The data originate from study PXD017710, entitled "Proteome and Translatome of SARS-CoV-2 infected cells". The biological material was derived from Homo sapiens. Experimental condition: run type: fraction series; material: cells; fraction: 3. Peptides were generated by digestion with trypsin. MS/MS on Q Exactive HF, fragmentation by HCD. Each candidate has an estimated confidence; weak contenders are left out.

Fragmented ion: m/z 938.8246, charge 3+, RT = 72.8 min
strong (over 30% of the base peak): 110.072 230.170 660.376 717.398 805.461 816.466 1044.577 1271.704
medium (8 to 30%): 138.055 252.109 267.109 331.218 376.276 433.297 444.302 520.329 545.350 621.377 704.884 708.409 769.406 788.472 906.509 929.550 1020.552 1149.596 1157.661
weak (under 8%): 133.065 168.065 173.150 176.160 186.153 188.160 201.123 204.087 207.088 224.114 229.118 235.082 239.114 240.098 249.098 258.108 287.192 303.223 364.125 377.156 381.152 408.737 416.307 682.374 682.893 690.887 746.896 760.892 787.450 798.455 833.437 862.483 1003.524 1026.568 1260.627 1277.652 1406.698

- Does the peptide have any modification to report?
  Yes (a TMT 6/10/11-plex tag on the N-terminus and a TMT 6/10/11-plex tag on K22).

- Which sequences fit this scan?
  [+229.1629]-TLTDGVLDINHEQENTPSTSGK[+229.1629] [secure, 99%]

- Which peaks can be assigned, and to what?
  376.276 y1+ | 433.297 y2+ | 520.329 y3+ | 621.377 y4+ | 708.409 y5+ | 805.461 y6+ | 906.509 y7+ | 1020.552 y8+ | 1149.596 y9+ | 1277.652 y10+ | 1406.698 y11+ | 331.218 b1+ | 444.302 b2+ | 545.350 b3+ | 660.376 b4+ | 717.398 b5+ | 816.466 b6+ | 929.550 b7+ | 1044.577 b8+ | 1157.661 b9+ | 1271.704 b10+ | 704.884 b11++ | 769.406 b12++ | 833.437 b13++ | 787.450 y6-H2O+ | 1003.524 y8-NH3+ | 1260.627 y10-NH3+ | 798.455 b6-H2O+ | 1026.568 b8-H2O+ | 760.892 b12-NH3++ | 303.223 a1+ | 416.307 a2+ | 788.472 a6+ | 201.123 int LD-CO | 224.114 int NH-CO | 229.118 int LD | 239.114 int HE-CO | 240.098 int EQ-H2O | 249.098 int HE-H2O | 252.109 int NH | 258.108 int EQ | 267.109 int HE | 381.152 int NHE | 110.072 Imm-H | 230.170 whole tag

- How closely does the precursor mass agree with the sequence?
  The calculated value is m/z 938.8222, and the resulting error is +2.5 ppm.

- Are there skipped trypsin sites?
  No missed cleavages.

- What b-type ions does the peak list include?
  b1, b2, b3, b4, b5, b6, b7, b8, b9, b10, b11, b12 and b13.

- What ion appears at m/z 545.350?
  m/z 545.350, ion b3+, the first 3 residues (TLT), charge 1+.